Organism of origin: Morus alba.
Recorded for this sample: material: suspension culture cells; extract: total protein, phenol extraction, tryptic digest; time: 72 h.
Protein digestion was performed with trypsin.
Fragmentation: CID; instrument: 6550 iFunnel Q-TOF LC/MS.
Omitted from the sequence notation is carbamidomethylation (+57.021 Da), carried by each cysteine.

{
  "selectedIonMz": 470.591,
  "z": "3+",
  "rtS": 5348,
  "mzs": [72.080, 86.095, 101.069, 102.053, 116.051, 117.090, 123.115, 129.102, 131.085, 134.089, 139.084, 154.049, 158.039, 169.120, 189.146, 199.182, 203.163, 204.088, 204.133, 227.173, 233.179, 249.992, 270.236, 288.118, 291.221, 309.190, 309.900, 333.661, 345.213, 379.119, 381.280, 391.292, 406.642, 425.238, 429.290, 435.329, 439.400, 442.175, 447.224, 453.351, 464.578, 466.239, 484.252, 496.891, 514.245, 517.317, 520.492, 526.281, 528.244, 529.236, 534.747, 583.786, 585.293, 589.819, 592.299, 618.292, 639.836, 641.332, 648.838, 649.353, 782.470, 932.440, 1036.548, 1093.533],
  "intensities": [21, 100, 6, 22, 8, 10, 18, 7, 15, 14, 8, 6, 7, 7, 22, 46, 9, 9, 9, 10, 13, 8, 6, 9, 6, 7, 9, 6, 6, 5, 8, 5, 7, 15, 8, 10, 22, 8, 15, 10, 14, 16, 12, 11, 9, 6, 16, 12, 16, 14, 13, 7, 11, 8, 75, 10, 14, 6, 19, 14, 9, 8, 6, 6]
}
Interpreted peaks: none
What it could be: not identified